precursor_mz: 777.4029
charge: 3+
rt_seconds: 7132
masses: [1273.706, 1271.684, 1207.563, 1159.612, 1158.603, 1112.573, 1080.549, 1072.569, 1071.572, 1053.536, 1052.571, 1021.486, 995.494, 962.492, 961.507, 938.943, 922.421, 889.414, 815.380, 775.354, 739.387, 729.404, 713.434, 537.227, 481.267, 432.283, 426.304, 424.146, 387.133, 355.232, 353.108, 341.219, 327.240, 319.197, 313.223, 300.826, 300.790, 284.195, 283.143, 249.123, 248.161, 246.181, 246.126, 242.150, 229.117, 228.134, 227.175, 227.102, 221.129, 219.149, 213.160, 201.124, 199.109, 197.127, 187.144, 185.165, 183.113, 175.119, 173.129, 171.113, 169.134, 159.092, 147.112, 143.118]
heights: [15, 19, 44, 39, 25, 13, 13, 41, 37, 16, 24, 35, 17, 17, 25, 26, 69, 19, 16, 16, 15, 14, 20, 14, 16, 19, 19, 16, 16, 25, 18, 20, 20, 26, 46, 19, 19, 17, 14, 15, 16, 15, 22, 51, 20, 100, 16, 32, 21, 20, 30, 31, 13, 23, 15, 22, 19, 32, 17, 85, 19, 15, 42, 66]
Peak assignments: 143.118 a2; 147.112 y1; 159.092 imm. W; 171.113 b2; 228.134 b3; 242.150 AGL internal; 248.161 y2; 284.195 GLL internal; 313.223 a4; 319.197 y3; 341.219 b4; 355.232 AGLL internal; 432.283 y4; 889.414 y14(2+); 938.943 y15(2+); 995.494 y16(2+); 1080.549 y18(2+)
Peptide: VAGLLVLNYSHDYNHW(ox)LATK
Chance of being right: 30%
Alternative assignments: none close

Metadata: Taxonomy: Rattus norvegicus. Conditions of this sample: strain: Sprague-Dawley; material: liver; treatment: none (standard diet alone); dose: 0 mg/kg body weight; medium: standard diet; time: 12 weeks. Protease: trypsin. Run on Q Exactive, fragmented with HCD.